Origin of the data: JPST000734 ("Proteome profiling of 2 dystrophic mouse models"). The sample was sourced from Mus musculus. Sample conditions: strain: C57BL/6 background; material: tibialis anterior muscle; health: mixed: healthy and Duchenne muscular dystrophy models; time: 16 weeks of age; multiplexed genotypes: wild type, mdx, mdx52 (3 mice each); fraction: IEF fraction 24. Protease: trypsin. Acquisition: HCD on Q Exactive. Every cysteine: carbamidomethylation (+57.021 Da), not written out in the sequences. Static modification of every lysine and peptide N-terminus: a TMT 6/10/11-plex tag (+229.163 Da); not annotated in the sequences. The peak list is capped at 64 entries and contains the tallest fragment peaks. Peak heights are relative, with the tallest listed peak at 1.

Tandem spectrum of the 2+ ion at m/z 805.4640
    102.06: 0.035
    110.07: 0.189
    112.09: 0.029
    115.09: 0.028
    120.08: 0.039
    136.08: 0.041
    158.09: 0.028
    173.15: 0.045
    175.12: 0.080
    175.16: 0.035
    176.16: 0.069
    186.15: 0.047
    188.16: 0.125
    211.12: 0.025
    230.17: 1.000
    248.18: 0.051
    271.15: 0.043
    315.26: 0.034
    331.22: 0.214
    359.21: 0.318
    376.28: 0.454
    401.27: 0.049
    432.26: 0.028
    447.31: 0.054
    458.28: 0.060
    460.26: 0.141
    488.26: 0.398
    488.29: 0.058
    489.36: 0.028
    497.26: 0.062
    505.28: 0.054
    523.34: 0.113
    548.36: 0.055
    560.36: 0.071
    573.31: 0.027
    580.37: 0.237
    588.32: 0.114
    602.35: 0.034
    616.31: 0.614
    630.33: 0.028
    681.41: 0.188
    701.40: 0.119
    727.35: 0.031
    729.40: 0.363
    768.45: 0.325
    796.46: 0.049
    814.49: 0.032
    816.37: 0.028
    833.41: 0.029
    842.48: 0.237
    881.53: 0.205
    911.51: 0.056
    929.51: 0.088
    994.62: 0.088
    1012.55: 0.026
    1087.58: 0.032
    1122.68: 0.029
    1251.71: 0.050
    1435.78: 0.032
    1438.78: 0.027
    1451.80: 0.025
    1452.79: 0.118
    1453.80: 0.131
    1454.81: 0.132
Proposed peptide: EEQLLSTGFK - 0.99
Formula: C67[13C]8H122N14[15N]2O22; Share of listed intensity explained: 73%; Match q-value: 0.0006; Source protein: Titin (Ttn, A2ASS6); Protein positions: 3281-3290; Species: Mus musculus; Measured neutral mass: 1608.913 Da; Residues the ladder does not order: none
Assigned peaks: 230.17 intact tag, 616.31 b3, 376.28 y1, 488.26 b2, 729.40 b4, 768.45 y5, 359.21 b1, 580.37 y3, 842.48 b5, 331.22 a1, 881.53 y6, 681.41 y4, 460.26 a2, 701.40 a4, 588.32 a3, 523.34 y2, 929.51 b6, 994.62 y7, 911.51 b6-H2O, 1251.71 y9, 796.46 p-H2O++, 120.08 immonium F, 102.06 immonium E, 814.49 a5, 1087.58 b8, 1122.68 y8, 1012.55 b7-H2O